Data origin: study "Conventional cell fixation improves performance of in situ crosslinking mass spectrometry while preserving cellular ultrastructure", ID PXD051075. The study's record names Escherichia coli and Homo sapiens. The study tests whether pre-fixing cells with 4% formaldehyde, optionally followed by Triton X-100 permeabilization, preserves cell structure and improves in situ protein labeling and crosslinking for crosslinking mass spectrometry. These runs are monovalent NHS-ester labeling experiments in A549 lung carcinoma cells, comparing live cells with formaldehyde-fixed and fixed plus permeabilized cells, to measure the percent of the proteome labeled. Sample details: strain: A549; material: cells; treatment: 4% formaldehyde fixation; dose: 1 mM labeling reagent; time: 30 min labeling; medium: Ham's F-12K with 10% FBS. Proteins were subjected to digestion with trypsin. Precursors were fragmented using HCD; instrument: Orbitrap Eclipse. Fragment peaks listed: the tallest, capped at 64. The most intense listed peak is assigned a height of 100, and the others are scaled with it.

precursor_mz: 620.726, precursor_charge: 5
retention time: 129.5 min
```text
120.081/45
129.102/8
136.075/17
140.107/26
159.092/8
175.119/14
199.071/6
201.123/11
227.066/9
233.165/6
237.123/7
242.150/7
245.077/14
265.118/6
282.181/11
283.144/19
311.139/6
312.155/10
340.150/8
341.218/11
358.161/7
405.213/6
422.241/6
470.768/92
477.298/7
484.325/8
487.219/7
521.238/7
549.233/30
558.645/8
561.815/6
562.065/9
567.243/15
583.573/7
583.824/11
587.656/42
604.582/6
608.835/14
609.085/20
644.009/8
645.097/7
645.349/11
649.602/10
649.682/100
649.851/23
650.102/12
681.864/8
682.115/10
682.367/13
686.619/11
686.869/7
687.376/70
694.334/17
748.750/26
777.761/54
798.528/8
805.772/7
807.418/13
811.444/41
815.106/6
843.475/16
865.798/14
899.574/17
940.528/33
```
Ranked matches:
1. EDIFYTSK(+56.03)LWSNSHRPELVRPALER (70%)
Peak annotations:
- imm(F), 120.081
- imm(Y), 136.075
- imm(W), 159.092
- y1, 175.119
- b2-18, 227.066
- internal-YT-28, 237.123
- b2, 245.077
- internal-YT, 265.118
- internal-PAL, 282.181
- internal-FY-28, 283.144
- internal-FY, 311.139
- b3-18, 340.150
- b3, 358.161
- y8^2+, 477.298
- b4-18, 487.219
- y14^3+, 558.645
- y15^3+, 587.656
- y16^3+, 649.682
- y17^3+, 687.376
- y18^3+, 748.750
- y19^3+, 777.761
- y20^3+, 811.444
- y21^3+, 865.798